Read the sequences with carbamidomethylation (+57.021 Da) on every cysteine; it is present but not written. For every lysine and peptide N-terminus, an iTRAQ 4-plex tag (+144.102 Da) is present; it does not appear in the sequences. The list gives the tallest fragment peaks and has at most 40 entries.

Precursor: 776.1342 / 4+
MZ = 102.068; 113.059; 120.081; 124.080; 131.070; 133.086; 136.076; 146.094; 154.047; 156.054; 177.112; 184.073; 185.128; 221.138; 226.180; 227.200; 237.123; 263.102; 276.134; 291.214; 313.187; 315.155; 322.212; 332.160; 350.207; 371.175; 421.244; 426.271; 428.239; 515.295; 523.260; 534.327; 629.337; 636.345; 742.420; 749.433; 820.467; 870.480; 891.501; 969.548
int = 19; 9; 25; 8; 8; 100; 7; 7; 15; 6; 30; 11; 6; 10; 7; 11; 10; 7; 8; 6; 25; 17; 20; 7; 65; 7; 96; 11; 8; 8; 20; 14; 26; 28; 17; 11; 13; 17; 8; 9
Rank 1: IQENLQVFDFQLSEEDMAAILSFNR
Confidence: toss-up
Alternatives: IQENIQVFDFQLSEEDMAAILSFNR, toss-up
The sequence fits with Ile and with Leu.
Measured neutral mass: 3100.508 Da
Matched peaks for the first candidate:
636.345 y5+
629.337 b4+
120.081 imm F
523.260 y4+
870.480 b6+
742.420 b5+
820.467 y7+
749.433 y6+
969.548 b7+
515.295 b3+
891.501 y8+

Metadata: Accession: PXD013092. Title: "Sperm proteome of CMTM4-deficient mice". The sample comes from Mus musculus. Conditions of this sample: material: sperm; itraq mix: Cmtm4 knockout and wild type. The proteins were cleaved with trypsin. Mass spectrometer used: Q Exactive.